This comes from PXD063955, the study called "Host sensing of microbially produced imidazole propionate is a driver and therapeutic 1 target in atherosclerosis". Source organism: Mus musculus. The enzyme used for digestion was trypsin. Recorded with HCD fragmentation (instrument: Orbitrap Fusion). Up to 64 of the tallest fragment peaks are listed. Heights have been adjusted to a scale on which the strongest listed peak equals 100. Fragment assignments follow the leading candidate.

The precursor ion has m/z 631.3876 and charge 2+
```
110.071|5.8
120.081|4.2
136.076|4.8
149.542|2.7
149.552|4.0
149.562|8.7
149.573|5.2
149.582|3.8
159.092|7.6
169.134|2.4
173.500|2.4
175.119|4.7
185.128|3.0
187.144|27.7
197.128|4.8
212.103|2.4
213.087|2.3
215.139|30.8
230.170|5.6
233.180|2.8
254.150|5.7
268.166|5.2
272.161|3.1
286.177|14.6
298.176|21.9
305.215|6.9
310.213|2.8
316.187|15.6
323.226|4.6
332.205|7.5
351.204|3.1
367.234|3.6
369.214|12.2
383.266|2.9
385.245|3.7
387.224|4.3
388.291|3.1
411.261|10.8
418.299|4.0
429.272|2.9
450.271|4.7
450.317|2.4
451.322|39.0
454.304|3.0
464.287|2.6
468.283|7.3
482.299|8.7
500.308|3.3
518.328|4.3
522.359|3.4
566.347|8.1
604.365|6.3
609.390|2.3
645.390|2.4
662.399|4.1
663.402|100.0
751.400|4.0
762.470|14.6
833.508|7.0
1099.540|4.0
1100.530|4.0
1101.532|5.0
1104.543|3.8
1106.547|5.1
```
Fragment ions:
185.128  internal-IA
187.144  a2
197.128  b2-H2O
213.087  internal-PD
215.139  b2
268.166  internal-AVP
286.177  internal-TIA
298.176  b3-H2O
305.215  cleaved tag
316.187  b3
385.245  internal-TIAV
411.261  b4-H2O
429.272  b4
451.322  y1
482.299  b5-H2O
500.308  b5
566.347  y2
645.390  y3-H2O
663.402  y3
762.470  y4
833.508  y5
Suggested sequence: TITIAVPDK(tmtpro) (prob. 99%)
Modified residues: a TMTpro tag on K9
Precursor mass error: -0.6 ppm
Intensity explained: 64%
Cleavages seen: 7 of 8
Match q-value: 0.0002
Source protein: Lysosome-associated membrane glycoprotein 2 (Lamp2, P17047)
Measured neutral mass: 1260.761 Da
Stretches of unproven order: T1-I2